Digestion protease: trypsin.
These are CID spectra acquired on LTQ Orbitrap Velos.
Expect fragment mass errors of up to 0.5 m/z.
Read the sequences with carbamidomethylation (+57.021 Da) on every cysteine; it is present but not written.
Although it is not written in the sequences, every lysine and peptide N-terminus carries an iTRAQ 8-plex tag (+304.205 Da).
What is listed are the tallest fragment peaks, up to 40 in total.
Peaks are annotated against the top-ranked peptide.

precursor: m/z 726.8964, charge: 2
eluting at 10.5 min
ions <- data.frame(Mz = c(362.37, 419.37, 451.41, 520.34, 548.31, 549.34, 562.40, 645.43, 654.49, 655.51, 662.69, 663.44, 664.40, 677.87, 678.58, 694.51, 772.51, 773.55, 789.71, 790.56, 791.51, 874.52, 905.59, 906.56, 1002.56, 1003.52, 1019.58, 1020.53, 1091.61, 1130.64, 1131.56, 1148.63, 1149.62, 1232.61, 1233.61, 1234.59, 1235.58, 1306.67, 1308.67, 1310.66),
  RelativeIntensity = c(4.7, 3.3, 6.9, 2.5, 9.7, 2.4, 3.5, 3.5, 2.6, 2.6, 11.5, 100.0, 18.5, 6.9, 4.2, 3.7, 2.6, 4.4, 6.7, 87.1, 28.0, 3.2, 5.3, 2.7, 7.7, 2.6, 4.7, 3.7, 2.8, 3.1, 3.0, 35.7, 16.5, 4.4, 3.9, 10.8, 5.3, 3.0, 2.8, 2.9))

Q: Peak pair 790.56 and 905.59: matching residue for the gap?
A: The residue mass of aspartate (D) is 115.03, which matches the gap of 115.03.

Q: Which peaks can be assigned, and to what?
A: 451.41 is y1 +K | 790.56 is y4 +PNQ | 905.59 is y5 +D | 1091.61 is y7 +GE | 362.37 is b1 +G | 419.37 is b2 +G | 548.31 is b3 +E | 663.44 is b4 +D | 874.52 is b6 +PN | 1002.56 is b7 +Q | 562.40 is y2-NH3 | 772.51 is y4-H2O | 773.55 is y4-NH3 | 645.43 is b4-H2O | 520.34 is a3 | 549.34 is b3 M+1 | 664.40 is b4 M+1 | 791.51 is y4 M+1 | 906.56 is y5 M+1 | 1003.52 is b7 M+1

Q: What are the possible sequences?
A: GGEDPNQK
Certainty: 99%

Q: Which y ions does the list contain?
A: y1, y4, y5 and y7.

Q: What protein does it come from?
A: Cullin 2 (Cul2, D4A0H4, Rattus norvegicus), residues 172 to 179; the same sequence is also encoded elsewhere (other genes: 1).

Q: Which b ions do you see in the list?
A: b1, b2, b3, b4, b6 and b7.

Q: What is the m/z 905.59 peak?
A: For m/z 905.59, the assignment is y5: the last 5 residues (DPNQK), charge 1+.